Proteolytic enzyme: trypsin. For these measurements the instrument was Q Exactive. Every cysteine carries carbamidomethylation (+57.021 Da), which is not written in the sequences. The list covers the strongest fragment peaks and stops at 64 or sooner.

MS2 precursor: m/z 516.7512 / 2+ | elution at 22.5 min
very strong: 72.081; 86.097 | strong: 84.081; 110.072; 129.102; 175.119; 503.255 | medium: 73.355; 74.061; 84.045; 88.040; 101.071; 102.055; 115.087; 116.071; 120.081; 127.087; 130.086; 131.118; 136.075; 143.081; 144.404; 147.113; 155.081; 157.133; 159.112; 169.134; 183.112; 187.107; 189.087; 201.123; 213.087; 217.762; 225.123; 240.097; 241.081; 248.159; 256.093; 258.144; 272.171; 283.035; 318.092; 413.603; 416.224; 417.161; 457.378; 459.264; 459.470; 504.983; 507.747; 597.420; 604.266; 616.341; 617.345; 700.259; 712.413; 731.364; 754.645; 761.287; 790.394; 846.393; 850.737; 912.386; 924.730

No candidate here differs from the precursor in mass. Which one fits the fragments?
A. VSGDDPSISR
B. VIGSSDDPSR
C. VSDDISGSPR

VSDDISGSPR, choice C. Matches among the b and y ions: 3 for A, 1 for B and 9 for C.

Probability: 99%
Ion assignments: 72.081 -> V immonium; 86.097 -> L/I immonium; 503.255 -> y5; 175.119 -> y1; 187.107 -> b2; 318.092 -> internal SDD; 159.112 -> a2; 846.393 -> y8; 272.171 -> y2; 416.224 -> y4; 731.364 -> y7; 417.161 -> b4; 507.747 -> precursor-H2O^2; 258.144 -> internal ISG; 88.040 -> D immonium; 616.341 -> y6